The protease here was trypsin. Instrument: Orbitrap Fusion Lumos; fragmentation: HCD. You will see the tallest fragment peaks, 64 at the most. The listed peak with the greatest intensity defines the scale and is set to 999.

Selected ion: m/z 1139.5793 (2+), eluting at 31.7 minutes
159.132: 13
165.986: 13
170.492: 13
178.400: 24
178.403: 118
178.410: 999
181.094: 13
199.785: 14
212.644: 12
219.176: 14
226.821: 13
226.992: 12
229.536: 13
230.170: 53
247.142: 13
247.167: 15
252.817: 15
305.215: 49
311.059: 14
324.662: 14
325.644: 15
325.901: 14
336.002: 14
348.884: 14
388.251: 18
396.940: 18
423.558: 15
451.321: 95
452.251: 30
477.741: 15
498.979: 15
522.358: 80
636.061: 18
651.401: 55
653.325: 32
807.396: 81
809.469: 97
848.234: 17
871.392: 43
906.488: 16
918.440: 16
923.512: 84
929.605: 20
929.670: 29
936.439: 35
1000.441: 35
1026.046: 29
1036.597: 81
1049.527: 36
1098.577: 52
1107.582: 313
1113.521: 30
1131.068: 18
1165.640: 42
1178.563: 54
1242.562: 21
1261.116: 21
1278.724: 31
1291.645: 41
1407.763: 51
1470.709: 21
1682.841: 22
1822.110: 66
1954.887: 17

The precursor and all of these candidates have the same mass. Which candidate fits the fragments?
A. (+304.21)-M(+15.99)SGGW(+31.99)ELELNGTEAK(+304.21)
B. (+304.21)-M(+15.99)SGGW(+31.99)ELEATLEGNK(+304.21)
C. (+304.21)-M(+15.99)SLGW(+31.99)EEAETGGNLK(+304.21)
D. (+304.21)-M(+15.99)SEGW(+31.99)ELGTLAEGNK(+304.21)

Candidate A. Ion types: b and y; matched: 15 for A, 12 for B, 2 for C and 4 for D.

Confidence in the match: 90%
Fragment annotation:
* 451.321 = y1 +K(+304.21)
* 522.358 = y2 +A
* 651.401 = y3 +E
* 809.469 = y5 +GT
* 923.512 = y6 +N
* 1036.597 = y7 +L
* 1165.640 = y8 +E
* 1278.724 = y9 +L
* 1407.763 = y10 +E
* 452.251 = b1 +(+304.21)-M(+15.99)
* 653.325 = b4 +SGG
* 871.392 = b5 +W(+31.99)
* 1000.441 = b6 +E
* 1113.521 = b7 +L
* 1242.562 = b8 +E
* 906.488 = y6-NH3
* 807.396 = b5-CH4SO
* 936.439 = b6-CH4SO
* 1049.527 = b7-CH4SO
* 1178.563 = b8-CH4SO
* 1291.645 = b9-CH4SO
* 1107.582 = precursor-CH4SO(2+)
* 1131.068 = precursor-NH3(2+)
* 305.215 = tag ion